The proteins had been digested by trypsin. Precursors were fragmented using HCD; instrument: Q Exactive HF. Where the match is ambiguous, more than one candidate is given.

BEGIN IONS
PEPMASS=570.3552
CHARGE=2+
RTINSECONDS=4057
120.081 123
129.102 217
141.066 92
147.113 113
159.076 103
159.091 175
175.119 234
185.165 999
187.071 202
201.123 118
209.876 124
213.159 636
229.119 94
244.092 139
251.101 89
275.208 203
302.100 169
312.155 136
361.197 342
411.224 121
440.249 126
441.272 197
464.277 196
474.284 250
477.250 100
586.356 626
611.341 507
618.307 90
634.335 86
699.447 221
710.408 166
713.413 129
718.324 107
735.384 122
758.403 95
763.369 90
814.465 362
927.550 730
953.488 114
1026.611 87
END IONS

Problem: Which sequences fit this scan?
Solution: IVIDIPVDKK - 99%

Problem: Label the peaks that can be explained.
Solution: y1-H2O+ (129.102) | y1+ (147.113) | a2+ (185.165) | internal ID-CO (201.123) | b2+ (213.159) | internal ID (229.119) | y2+ (275.208) | internal PVD (312.155) | internal PVDK (440.249) | b4+ (441.272) | y8++ (464.277) | y5+ (586.356) | y6+ (699.447) | y7+ (814.465) | y8+ (927.550) | y9+ (1026.611)

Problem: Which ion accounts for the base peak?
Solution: The peak at m/z 185.165 is assigned to a2+, which represents the first 2 residues (IV), charge 1+, minus CO.

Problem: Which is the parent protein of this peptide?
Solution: Nucleoid occlusion protein (BSQ49_10740, A0A3Q8CKW1, Liquorilactobacillus hordei), residues 269 to 278.